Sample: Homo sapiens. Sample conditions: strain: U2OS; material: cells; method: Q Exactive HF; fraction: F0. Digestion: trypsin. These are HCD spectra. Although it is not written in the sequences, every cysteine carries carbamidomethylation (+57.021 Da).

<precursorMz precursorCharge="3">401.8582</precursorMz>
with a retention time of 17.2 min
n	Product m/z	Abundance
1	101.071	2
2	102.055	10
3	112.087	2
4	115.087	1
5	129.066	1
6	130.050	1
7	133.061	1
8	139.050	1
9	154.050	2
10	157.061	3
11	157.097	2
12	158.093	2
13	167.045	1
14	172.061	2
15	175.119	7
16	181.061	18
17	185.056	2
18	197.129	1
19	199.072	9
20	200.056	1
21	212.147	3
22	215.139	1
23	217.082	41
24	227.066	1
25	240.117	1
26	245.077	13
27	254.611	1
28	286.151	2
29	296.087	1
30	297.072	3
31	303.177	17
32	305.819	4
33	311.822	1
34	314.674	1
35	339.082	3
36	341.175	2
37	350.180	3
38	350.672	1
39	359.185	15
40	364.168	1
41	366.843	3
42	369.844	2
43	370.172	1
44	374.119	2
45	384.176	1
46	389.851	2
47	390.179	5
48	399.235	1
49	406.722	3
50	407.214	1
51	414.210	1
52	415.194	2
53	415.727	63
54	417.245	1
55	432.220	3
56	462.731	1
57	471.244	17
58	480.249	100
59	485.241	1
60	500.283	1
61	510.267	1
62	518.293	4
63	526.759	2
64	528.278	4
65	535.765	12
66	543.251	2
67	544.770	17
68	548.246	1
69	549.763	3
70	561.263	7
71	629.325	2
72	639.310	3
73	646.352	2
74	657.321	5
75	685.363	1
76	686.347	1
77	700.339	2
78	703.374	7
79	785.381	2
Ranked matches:
* DEELREEQR (confidence 99%)
Modified residues: none; Theoretical neutral mass: 1202.5527 Da; Precursor error: +0.0 ppm; Matched intensity: 74%; Backbone bonds with an ion: 8 of 8; Protein: Zinc finger protein 594 (ZNF594, Q96JF6); Position in protein: 360-368; Taxon: Homo sapiens; Measured neutral mass: 1202.553 Da
Matched peaks: 480.249 -> y(7) 2+, 415.727 -> y(6) 2+, 217.082 -> a(2), 303.177 -> y(2), 471.244 -> y(7)-H2O 2+, 544.770 -> y(8) 2+, 359.185 -> y(5) 2+, 245.077 -> b(2), 535.765 -> y(8)-H2O 2+, 102.055 -> imm E, 175.119 -> y(1), 561.263 -> y(4), 528.278 -> internal-EELR, 432.220 -> y(3), 350.180 -> y(5)-H2O 2+, 406.722 -> y(6)-H2O 2+, 286.151 -> y(2)-NH3, 112.087 -> imm R-NH3, 101.071 -> imm Q, 700.339 -> y(5)-NH3, 158.093 -> y(1)-NH3, 374.119 -> b(3), 415.194 -> y(3)-NH3, 543.251 -> y(4)-H2O, 399.235 -> internal-ELR, 227.066 -> b(2)-H2O, 350.672 -> y(5)-NH3 2+, 407.214 -> y(6)-NH3 2+, 414.210 -> y(3)-H2O